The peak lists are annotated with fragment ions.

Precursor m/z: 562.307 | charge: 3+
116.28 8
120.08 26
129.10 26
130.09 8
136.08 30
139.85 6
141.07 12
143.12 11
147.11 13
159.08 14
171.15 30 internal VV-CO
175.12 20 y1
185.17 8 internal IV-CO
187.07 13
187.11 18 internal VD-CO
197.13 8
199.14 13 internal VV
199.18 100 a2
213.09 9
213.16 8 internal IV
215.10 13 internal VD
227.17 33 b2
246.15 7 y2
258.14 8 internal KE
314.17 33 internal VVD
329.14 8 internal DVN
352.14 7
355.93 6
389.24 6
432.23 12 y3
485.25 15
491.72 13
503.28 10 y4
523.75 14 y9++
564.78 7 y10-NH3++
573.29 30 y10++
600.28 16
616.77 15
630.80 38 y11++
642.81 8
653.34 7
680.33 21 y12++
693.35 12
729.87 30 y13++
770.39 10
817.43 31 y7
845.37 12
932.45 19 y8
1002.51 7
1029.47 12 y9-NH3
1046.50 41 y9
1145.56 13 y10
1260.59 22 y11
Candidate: IIVVDVNDGKEAWAR
Confidence: firm, 99%
Runners-up: nothing close
Calculated mass: 1683.8944 Da; Bonds covered: 11 of 14; From protein: S-(hydroxymethyl)glutathione dehydrogenase (ASPBRDRAFT_33715, A0A1L9U8G9); Protein positions: 222-236; Taxon: Aspergillus brasiliensis; Residues the ladder does not order: G9-E11

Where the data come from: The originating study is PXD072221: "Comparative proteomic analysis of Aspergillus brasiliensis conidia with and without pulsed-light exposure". Organism(s): Aspergillus brasiliensis CBS 101740. Recorded for this sample: strain: CBS 101740; material: conidia; treatment: pulsed light; dose: 1.24 J/cm2. Protease used: trypsin. Acquired on Q Exactive HF.